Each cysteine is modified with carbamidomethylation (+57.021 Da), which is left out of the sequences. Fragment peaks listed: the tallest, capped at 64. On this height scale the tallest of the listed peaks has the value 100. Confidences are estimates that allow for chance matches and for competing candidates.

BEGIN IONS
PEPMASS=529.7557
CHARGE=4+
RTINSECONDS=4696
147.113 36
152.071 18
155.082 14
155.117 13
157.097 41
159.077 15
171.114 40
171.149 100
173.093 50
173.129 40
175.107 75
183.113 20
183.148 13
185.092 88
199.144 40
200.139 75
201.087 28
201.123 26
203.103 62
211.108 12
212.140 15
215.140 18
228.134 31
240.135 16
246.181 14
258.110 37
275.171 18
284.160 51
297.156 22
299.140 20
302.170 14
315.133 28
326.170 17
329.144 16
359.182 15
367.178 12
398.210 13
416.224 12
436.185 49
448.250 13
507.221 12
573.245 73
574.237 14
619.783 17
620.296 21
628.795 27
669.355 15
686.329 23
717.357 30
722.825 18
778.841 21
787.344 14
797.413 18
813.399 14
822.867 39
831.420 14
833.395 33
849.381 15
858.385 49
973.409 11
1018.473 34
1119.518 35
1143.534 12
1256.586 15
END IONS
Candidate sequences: unknown

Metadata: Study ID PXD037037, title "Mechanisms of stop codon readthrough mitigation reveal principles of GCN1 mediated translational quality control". The study covers Caenorhabditis elegans and Homo sapiens. Protein digestion was performed with trypsin. MS2 spectra: HCD, acquired on Q Exactive HF.